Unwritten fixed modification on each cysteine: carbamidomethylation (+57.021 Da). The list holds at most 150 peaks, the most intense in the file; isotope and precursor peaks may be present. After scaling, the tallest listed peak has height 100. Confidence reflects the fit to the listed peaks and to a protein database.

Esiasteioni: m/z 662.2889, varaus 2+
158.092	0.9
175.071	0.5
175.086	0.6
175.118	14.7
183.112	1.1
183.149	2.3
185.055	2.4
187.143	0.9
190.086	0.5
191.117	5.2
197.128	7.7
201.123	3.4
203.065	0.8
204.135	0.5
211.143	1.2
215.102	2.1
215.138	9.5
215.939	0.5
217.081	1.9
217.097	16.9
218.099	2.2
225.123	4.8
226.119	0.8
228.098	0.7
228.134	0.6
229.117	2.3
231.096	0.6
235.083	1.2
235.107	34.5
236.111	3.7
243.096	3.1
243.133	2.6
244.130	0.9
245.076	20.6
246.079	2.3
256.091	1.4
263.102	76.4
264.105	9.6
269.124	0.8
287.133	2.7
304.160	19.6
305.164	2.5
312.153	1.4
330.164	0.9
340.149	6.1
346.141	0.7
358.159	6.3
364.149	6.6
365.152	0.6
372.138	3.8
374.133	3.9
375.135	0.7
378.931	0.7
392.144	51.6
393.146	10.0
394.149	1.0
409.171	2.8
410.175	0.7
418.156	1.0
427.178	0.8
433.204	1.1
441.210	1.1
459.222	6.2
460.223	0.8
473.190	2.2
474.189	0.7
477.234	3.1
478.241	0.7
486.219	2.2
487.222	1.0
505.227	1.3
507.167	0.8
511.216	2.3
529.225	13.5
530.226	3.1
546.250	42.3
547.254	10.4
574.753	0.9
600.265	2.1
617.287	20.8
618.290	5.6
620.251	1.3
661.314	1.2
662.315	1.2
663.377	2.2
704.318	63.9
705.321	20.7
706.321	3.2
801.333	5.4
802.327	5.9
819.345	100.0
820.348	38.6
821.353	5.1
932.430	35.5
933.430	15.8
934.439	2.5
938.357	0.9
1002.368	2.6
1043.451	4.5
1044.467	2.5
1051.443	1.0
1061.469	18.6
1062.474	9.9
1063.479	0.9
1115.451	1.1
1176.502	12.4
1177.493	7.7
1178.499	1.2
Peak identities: 158.092 y1-NH3, 175.071 int(DS-CO), 175.118 y1, 185.055 int(DS-H2O), 201.123 int(ID-CO), 203.065 int(DS), 215.102 int(P(ox)E-CO), 215.138 int(EI-CO), 217.081 int(DE-CO), 225.123 int(EI-H2O), 229.117 int(ID), 235.107 a2, 236.111 a2 iso1, 243.096 int(P(ox)E), 243.133 int(EI), 245.076 int(DE), 246.079 int(DE) iso1, 263.102 b2, 264.105 b2 iso1, 287.133 y2-NH3, 304.160 y2, 305.164 y2 iso1, 340.149 int(DEI-H2O), 358.159 int(DEI), 364.149 a3, 365.152 a3 iso1, 372.138 int(P(ox)EE), 374.133 b3-H2O, 375.135 b3-H2O iso1, 392.144 b3, 393.146 b3 iso1, 394.149 b3 iso2, 433.204 y3, 477.234 a4, 478.241 a4 iso1, 505.227 b4, 529.225 y4-NH3, 530.226 y4-NH3 iso1, 546.250 y4, 547.254 y4 iso1, 600.265 y5-NH3, 617.287 y5, 618.290 y5 iso1, 620.251 b5, 704.318 y6, 705.321 y6 iso1, 706.321 y6 iso2, 801.333 y7-H2O, 819.345 y7, 820.348 y7 iso1, 821.353 y7 iso2, 932.430 y8, 933.430 y8 iso1, 934.439 y8 iso2, 1043.451 y9-H2O, 1061.469 y9, 1062.474 y9 iso1, 1063.479 y9 iso2, 1176.502 y10
ID: FDEIDSAP(ox)EER - probable, 90%
Precursor error: +0.5 ppm; Explained intensity: 88%; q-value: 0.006

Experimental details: Peptides were generated by digestion with trypsin. Acquired on Q Exactive.